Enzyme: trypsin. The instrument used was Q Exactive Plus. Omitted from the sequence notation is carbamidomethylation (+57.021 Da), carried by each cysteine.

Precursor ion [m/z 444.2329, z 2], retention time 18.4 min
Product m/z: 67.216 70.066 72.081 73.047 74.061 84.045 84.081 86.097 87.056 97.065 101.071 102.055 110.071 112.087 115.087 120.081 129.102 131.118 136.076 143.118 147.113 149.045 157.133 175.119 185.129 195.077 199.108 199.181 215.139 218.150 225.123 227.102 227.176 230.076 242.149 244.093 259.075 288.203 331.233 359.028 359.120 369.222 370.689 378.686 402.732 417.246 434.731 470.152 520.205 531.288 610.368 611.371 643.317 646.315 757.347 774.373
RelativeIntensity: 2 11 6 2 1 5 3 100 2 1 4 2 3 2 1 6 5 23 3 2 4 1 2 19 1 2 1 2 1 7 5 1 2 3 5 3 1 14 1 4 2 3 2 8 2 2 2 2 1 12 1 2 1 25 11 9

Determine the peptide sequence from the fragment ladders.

The uncharged mass of the precursor at m/z 444.2329 (2+) is 886.451 Da.

y ions: C-terminus first, starting mass water plus a proton (19.018):
y1 175.119: +156.101 = R
y2 288.203: +113.084 = L/I
y3 417.246: +129.043 = E
y4 531.288: +114.042 = N
y5 646.315: +115.027 = D
y6 774.373: +128.058 = Q
How far from the last y ion to MH+? 113.09 = L/I

Sequence matched: LQDNELR (theoretical mass 886.451 Da). Caveat: nothing in these steps tells L from I.

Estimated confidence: very strong
Annotation:
84.045  imm(E-H2O)
86.097  imm(L/I)
87.056  imm(N)
101.071  imm(Q)
102.055  imm(E)
112.087  imm(R-NH3)
175.119  y1+
225.123  b2-NH3+
230.076  DN internal
242.149  b2+
244.093  QD internal
288.203  y2+
359.120  DNE internal
378.686  y6-H2O++
417.246  y3+
531.288  y4+
646.315  y5+
757.347  y6-NH3+
774.373  y6+